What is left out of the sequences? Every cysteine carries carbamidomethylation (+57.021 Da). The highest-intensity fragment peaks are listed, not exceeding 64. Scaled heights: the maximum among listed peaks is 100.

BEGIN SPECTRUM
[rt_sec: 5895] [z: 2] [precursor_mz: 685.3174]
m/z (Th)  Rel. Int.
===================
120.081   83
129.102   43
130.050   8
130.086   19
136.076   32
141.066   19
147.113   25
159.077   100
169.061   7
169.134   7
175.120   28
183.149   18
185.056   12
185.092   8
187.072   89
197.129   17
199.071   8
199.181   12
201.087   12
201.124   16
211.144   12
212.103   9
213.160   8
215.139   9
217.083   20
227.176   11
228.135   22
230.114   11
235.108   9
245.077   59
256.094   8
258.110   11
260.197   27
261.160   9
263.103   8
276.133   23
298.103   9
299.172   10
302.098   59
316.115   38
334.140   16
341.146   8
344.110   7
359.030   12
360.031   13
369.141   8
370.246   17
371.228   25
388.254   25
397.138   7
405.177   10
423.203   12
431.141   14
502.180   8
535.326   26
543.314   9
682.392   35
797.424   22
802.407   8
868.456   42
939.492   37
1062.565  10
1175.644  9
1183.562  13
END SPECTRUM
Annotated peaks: 147.113 (y1 +K), 260.197 (y2 +L), 388.254 (y3 +Q), 535.326 (y4 +F), 682.392 (y5 +F), 797.424 (y6 +D), 868.456 (y7 +A), 939.492 (y8 +A), 1183.562 (y10 +DE), 187.072 (b2 +DA), 302.098 (b3 +D), 431.141 (b4 +E), 502.180 (b5 +A), 129.102 (y1-18), 130.086 (y1-17), 370.246 (y3-18), 371.228 (y3-17), 169.061 (b2-18), 159.077 (a2), 201.087 (int. EA), 217.083 (int. DE-28), 235.108 (int. DF-28), 245.077 (int. DE), 258.110 (int. AAD), 263.103 (int. DF), 276.133 (int. FQ), 298.103 (int. ADE-18), 316.115 (int. ADE), 334.140 (int. ADF), 405.177 (int. AADF), 423.203 (int. FFQ), 120.081 (imm F)
Best hit: DADEAADFFQLK, very strong, 99%
Formula: C61H88N14O22; Explained intensity: 71%; Measured neutral mass: 1368.620 Da

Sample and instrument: Recorded for this sample: organism: Clostridium kluyveri-dominated enrichment culture; material: cell pellet; medium: mineral medium. The proteins had been digested by trypsin. Acquired on Q Exactive with HCD.